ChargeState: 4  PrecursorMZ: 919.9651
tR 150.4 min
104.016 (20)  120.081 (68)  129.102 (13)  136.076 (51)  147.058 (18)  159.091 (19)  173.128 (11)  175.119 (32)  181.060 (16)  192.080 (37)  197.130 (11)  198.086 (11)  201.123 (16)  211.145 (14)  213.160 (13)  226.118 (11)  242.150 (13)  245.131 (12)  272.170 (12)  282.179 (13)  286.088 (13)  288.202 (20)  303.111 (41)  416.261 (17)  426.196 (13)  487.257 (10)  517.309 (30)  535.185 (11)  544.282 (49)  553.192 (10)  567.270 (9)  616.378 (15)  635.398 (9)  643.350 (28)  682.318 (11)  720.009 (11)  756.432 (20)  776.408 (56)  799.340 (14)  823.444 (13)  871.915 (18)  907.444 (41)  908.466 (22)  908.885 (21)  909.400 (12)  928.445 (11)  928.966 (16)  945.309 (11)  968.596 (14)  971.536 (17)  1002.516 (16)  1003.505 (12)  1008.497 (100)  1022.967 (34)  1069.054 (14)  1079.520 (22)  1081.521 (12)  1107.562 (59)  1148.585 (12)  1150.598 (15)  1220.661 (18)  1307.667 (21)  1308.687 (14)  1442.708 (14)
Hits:
  C[Propionamide]QPDAAAAPSFM[Oxidation]HSVFSPLLVLSLVTMC[Carbamidomethyl]VTQLR | 0.30
  another sequence or form | 0.70
Observed mass: 3675.831 Da
Explained peaks: 1008.497 y8, 120.081 imm. F, 1107.562 y9, 776.408 y6, 303.111 b2, 907.444 y7, 1022.967 b19++, 175.119 y1, 517.309 y4, 908.885 b17-H2O++, 288.202 y2, 147.058 a1, 416.261 y3, 201.123 internal LS, 616.378 y5, 799.340 b8, 211.145 internal PL, 1442.708 b27-NH3++, 213.160 internal LV, 286.088 b2-NH3, 242.150 internal QL, 426.196 internal PDAAA, 173.128 internal LS-CO, 226.118 internal QP

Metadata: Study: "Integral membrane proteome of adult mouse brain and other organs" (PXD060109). Source species: Mus musculus. Experimental condition: genotype: wild type; material: intestine; extract: integral membrane fraction (carbonate-extracted); time: adult. The proteins had been digested by trypsin.